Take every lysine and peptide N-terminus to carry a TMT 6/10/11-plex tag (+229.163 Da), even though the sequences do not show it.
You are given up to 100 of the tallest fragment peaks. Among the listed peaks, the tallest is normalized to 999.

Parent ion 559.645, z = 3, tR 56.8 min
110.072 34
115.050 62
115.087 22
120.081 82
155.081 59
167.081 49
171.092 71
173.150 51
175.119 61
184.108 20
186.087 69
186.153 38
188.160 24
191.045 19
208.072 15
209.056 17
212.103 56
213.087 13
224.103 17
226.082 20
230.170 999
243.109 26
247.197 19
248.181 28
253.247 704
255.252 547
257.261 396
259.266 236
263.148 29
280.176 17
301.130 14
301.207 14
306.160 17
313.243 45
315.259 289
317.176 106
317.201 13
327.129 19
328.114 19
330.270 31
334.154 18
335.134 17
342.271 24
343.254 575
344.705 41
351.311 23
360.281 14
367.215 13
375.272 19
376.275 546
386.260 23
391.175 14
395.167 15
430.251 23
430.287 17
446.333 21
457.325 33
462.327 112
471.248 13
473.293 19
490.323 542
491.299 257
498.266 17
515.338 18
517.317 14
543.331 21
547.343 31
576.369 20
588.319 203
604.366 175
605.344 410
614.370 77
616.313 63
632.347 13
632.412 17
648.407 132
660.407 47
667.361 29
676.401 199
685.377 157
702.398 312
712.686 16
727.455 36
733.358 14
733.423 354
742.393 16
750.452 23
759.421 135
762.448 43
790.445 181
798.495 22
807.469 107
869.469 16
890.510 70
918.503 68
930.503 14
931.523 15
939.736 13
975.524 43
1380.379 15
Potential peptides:
  IFWGGQGPNDK [very strong, 99%]
Modified residues: only the fixed ones; Elemental formula: C72[13C]8H119N17[15N]2O20; Calculated mass: 1675.9088 Da; Explained intensity: 62%; Bonds covered: 10 of 10; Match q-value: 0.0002; Protein: Probable voltage-gated potassium channel subunit beta (KIW84_061311, A0A9D4W4P0); Species: Pisum sativum
Identified fragments: {"internal GG": 115.05, "F immonium": 120.08, "internal GP": 155.08, "internal PN-28": 184.11, "internal GQ": 186.09, "internal PN": 212.10, "tag ion": 230.17, "internal GGQ": 243.11, "internal WGG": 301.13, "internal FW-28": 306.16, "a1": 315.26, "internal PND": 327.13, "internal FW": 334.15, "b1": 343.25, "y1": 376.28, "internal FWG": 391.18, "a2": 462.33, "y2-18": 473.29, "b2": 490.32, "y2": 491.30, "y3-17": 588.32, "y3": 605.34, "a3": 648.41, "b3": 676.40, "y4-17": 685.38, "y4": 702.40, "b4": 733.42, "y5-17": 742.39, "y5": 759.42, "a5": 762.45, "b5": 790.45, "y6-18": 869.47, "a6": 890.51, "b6": 918.50, "b7": 975.52}

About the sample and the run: Species sampled: Lathyrus oleraceus subsp. oleraceus. Sample conditions: material: seed protein isolate. The protease here was trypsin. Data acquired on Q Exactive.